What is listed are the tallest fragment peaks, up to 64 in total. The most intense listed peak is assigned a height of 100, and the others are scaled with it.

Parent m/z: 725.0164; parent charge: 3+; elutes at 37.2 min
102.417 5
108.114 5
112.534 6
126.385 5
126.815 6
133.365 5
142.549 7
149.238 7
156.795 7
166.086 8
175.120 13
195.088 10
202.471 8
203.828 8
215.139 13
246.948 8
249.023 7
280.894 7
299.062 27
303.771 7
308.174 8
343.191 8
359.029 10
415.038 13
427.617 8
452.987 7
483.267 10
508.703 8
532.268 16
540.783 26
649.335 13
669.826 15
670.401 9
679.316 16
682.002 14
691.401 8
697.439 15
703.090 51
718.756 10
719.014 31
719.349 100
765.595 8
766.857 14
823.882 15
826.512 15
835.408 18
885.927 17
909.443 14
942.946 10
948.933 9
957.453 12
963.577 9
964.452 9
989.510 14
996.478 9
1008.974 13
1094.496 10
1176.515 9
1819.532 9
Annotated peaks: 175.120 -> y(1), 215.139 -> a(2), 483.267 -> b(8) 2+, 532.268 -> b(9)-NH3 2+, 540.783 -> b(9) 2+, 669.826 -> b(11) 2+, 679.316 -> y(5), 682.002 -> y(17) 3+, 719.014 -> precursor-H2O 3+, 719.349 -> precursor-NH3 3+, 766.857 -> y(13) 2+, 823.882 -> y(14) 2+, 835.408 -> y(7), 885.927 -> b(15) 2+, 942.946 -> b(16) 2+, 957.453 -> y(16)-NH3 2+, 964.452 -> y(8)
Likeliest peptide: EIQRNPARDEEGVFENNR, probability 99%
Mods: none
Elemental formula: C89H141N31O33
Calculated mass: 2172.0308 Da
Error: -1.6 ppm
Intensity explained: 45%
Bond coverage: 11 of 17
Species: Homo sapiens
Observed mass: 2172.027 Da
Order taken from the database: I2-R4, P6-R8, G12-V13, F14-E15

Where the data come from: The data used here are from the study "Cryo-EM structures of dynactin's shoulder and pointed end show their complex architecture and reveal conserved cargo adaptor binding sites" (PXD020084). This sample is of Homo sapiens origin. Digestion enzyme: trypsin. Tandem mass spectra were obtained on Orbitrap Fusion Lumos.